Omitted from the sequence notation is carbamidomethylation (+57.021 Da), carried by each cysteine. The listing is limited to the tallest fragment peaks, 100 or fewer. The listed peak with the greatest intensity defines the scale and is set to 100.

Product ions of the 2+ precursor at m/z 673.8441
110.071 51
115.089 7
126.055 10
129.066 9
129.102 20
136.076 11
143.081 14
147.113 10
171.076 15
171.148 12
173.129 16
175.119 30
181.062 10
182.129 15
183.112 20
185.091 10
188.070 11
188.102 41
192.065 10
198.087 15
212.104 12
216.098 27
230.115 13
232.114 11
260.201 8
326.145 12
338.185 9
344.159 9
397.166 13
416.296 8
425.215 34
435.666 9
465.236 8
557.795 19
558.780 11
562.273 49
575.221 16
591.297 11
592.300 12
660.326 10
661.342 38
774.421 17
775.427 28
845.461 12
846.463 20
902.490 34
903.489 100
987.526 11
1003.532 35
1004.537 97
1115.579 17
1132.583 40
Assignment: NTQTGALVHSYR (confident)
PTMs: none
Elemental formula: C57H91N19O19
Monoisotopic mass: 1345.6739 Da
Precursor error: -0.2 ppm
Measured neutral mass: 1345.674 Da
Peaks accounted for:
y1: 175.119
y2: 338.185
y3: 425.215
y4: 562.273
y5: 661.342
y6: 774.421
y7: 845.461
y8: 902.490
y9: 1003.532
b2: 216.098
b3: 344.159
b2-H2O: 198.087
b3-H2O: 326.145
a2: 188.102
internal GA: 129.066
internal TQ-H2O: 212.104
internal TQ: 230.115
immonium H: 110.071
immonium Y: 136.076

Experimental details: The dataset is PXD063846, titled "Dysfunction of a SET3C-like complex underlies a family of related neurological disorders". Sample species: Mus musculus. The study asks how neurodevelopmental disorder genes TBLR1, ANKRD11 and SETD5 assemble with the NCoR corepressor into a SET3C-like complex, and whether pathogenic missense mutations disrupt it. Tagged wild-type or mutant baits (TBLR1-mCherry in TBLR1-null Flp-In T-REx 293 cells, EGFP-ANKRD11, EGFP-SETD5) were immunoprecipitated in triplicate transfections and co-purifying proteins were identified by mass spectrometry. Conditions of this sample: strain: Flp-In T-REx 293; material: cells; genotype: TBLR1 knockout; treatment: bait: wild-type TBLR1-mCherry. The protease used was trypsin. Precursor fragmentation: HCD.